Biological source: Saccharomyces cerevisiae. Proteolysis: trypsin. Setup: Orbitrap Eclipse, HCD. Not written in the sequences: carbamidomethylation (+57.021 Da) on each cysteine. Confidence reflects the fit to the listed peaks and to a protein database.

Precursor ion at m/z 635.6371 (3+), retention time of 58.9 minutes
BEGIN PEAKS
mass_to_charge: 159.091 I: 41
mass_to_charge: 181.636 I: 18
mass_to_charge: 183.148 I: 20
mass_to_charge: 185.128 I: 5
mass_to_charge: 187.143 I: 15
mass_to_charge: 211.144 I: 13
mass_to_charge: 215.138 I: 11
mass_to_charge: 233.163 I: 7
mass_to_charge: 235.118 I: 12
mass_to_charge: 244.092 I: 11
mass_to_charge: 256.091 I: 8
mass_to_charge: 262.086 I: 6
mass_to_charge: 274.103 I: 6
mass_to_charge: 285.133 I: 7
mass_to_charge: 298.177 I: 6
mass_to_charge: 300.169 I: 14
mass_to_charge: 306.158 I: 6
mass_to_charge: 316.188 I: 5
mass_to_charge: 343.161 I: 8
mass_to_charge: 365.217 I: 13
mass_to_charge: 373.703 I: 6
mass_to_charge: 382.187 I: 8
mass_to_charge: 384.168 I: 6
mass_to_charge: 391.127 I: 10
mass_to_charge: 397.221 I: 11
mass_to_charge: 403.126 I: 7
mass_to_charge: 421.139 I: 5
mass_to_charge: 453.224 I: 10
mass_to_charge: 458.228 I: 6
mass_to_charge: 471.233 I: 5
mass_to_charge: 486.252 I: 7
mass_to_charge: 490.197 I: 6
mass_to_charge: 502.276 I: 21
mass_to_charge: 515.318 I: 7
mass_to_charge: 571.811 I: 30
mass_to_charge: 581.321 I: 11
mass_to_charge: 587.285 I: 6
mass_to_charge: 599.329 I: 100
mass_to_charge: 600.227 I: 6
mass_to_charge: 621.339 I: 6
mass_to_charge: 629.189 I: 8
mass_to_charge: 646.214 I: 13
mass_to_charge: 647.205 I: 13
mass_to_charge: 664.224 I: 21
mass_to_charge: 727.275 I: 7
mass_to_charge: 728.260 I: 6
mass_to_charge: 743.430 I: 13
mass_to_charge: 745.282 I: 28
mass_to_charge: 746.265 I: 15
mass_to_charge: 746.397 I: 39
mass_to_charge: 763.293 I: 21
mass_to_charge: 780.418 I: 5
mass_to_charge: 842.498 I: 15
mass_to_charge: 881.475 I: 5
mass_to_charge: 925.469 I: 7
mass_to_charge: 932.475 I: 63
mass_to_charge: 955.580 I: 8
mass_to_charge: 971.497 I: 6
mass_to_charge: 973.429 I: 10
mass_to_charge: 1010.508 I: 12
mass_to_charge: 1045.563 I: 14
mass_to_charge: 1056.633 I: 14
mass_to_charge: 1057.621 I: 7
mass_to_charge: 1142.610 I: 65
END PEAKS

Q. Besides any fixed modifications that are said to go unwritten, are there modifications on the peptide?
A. Yes, report oxidation on M4.

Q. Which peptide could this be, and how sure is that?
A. DGTM(ox)NEVPLWFPHFAK
Estimated probability: 99%
Also possible: none close

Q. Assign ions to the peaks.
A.
| m/z | ion |
|---|---|
| 159.091 | immonium W |
| 183.148 | internal PL-CO |
| 211.144 | internal PL |
| 235.118 | internal PH |
| 244.092 | internal NE |
| 256.091 | b3-H2O |
| 262.086 | internal M(ox)N |
| 274.103 | b3 |
| 285.133 | internal HF |
| 300.169 | y5 2+ |
| 343.161 | internal NEV |
| 365.217 | y3 |
| 373.703 | y6 2+ |
| 382.187 | internal FPH |
| 391.127 | internal M(ox)NE |
| 397.221 | internal PLW |
| 403.126 | b4-H2O |
| 421.139 | b4 |
| 453.224 | internal PHFA |
| 458.228 | y7-NH3 2+ |
| 490.197 | internal M(ox)NEV |
| 502.276 | y4 |
| 571.811 | y9 2+ |
| 599.329 | y5 |
| 600.227 | b6-CH4SO |
| 621.339 | y10 2+ |
| 646.214 | b6-H2O |
| 664.224 | b6 |
| 745.282 | b7-H2O |
| 746.265 | b7-NH3 |
| 746.397 | y6 |
| 763.293 | b7 |
| 932.475 | y7 |
| 973.429 | b9 |
| 1045.563 | y8 |
| 1142.610 | y9 |

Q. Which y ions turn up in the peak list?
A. y3, y4, y5, y6, y7, y8, y9 and y10.

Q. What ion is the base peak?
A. Peak at m/z 599.329, assigned y5: the last 5 residues (PHFAK), charge 1+.

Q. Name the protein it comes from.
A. Major facilitator superfamily domain-containing protein YCR023C (YCR023C, P25351), residues 175 to 190.

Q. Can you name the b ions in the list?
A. b3, b4, b6, b7 and b9.